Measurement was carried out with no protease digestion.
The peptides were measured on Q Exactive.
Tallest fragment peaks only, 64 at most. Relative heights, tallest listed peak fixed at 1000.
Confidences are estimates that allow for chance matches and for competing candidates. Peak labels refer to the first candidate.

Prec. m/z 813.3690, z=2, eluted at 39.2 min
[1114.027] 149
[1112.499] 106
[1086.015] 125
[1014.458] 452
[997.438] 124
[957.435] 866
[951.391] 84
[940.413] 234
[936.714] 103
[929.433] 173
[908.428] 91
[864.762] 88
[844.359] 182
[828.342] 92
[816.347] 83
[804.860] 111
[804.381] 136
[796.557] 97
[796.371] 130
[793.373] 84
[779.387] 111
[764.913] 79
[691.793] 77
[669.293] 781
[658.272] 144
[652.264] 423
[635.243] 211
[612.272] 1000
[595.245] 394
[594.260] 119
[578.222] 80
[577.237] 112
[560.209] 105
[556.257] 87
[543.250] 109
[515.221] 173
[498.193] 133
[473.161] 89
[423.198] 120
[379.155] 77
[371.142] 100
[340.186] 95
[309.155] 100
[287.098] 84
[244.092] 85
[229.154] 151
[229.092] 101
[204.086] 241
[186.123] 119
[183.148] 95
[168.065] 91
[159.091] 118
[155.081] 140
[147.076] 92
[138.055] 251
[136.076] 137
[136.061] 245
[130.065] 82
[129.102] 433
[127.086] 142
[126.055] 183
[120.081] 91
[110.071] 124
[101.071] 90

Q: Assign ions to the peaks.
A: 515.221: y5, 612.272: y6, 669.293: y7, 186.123: b2, 543.250: b5, 658.272: b6, 844.359: b7, 957.435: b8, 1014.458: b9, 556.257: b10++, 287.098: y3-NH3, 498.193: y5-NH3, 595.245: y6-NH3, 652.264: y7-NH3, 940.413: b8-NH3, 997.438: b9-NH3, 804.860: p-NH3++, 127.086: int(GP-CO), 155.081: int(GP), 229.092: int(NN), 244.092: int(DQ), 309.155: int(PPN), 423.198: int(PPNN), 473.161: int(DQND), 101.071: imm. Q, 159.091: imm. W

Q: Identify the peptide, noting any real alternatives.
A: {"GKDQNDWIGPPNNNG": "very strong"}

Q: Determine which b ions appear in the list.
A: b2, b5, b6, b7, b8, b9 and b10.